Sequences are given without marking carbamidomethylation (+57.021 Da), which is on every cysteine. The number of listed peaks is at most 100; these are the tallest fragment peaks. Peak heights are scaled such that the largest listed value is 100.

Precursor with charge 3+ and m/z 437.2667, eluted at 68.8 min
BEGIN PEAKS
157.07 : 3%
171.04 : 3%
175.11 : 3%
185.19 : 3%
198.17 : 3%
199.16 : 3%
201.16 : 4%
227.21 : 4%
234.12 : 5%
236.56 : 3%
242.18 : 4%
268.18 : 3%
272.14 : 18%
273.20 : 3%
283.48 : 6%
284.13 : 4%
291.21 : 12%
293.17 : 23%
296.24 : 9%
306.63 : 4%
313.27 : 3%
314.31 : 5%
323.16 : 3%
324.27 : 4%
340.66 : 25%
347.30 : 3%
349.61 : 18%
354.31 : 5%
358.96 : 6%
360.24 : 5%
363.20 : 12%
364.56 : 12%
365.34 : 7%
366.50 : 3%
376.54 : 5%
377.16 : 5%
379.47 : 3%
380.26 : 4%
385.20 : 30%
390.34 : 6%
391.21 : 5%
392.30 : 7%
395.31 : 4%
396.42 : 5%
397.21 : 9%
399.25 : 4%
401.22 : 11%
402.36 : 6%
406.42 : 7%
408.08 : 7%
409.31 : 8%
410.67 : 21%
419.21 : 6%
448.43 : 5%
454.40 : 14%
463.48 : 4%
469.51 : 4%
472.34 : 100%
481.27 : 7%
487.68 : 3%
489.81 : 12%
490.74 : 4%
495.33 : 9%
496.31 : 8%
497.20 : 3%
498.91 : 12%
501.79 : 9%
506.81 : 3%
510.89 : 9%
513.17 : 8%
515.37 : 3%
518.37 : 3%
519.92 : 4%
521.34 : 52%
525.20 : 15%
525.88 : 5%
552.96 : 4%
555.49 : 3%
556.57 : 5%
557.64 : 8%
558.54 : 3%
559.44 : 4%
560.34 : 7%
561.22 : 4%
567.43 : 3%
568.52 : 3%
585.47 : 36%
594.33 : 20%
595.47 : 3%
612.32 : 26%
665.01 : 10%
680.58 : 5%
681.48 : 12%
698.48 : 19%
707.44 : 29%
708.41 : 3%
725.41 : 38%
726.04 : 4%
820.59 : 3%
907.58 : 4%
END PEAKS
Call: EALQAVILSLPR - confident
Modified residues: none; Molecular formula: C59H104N16O17; Calculated mass: 1308.7765 Da; Error: +1.3 ppm; Cleavages seen: 9 of 11; Residues whose order the peaks leave open: E1-A2, Q4-A5
Assigned peaks: 175.11 (y(1)) | 201.16 (b(2)) | 272.14 (y(2)) | 293.17 (y(5)^2) | 296.24 (b(3)-H2O) | 349.61 (y(6)^2) | 363.20 (b(7)^2) | 385.20 (y(3)) | 399.25 (y(7)^2) | 472.34 (y(4)) | 489.81 (y(9)-H2O^2) | 495.33 (b(5)-H2O) | 498.91 (y(9)^2) | 510.89 (b(10)-H2O^2) | 513.17 (b(5)) | 585.47 (y(5)) | 594.33 (b(6)-H2O) | 595.47 (b(6)-H2O iso1) | 612.32 (b(6)) | 698.48 (y(6)) | 707.44 (b(7)-H2O) | 725.41 (b(7))

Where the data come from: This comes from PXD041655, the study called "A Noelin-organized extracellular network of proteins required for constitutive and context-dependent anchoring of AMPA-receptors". Species listed for the study: Mus musculus and Rattus norvegicus. Sample details: method: Orbitrap Elite, nanoLC-MS/MS, CID top-10, positive; genotype: Noelin-1 knockout; treatment: affinity purification with anti-Noelin-1 serum. Proteolysis: trypsin. The data were collected using CID fragmentation. Fragment masses are of low resolution, good to about 0.5 m/z.